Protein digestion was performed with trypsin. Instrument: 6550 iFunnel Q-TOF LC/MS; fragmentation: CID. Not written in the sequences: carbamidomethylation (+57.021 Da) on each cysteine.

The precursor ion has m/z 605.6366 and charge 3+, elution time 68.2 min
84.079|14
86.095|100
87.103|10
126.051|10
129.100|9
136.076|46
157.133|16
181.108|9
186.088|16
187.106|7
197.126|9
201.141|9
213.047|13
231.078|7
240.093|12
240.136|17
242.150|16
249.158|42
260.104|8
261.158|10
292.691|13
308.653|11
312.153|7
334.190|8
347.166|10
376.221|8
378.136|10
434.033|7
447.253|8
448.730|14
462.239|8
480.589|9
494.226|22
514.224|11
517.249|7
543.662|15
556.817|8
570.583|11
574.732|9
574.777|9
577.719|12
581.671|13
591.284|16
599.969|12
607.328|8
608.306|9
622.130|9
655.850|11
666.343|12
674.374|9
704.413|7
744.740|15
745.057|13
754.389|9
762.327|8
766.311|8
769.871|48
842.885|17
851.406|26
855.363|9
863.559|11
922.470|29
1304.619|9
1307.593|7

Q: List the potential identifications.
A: IYDNMQKPAFIFDGR (0.99)

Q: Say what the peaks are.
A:
86.095	imm(L/I)
769.871	y13^2
136.076	imm(Y)
249.158	a2
922.470	y8
851.406	y14^2
494.226	y4
842.885	y14-NH3^2
599.969	precursor-NH3^3
347.166	y3
261.158	internal FI
754.389	y6
1304.619	b11-NH3
260.104	internal MQ
607.328	y5

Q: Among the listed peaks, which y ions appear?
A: y3, y4, y5, y6, y8, y13 and y14.

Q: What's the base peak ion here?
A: mz=86.095; ion=imm(L/I); description=the immonium ion of leucine or isoleucine

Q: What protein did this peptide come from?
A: UDP-glucose 6-dehydrogenase (L484_021004, W9R4P1, Morus notabilis), residues 433 to 447.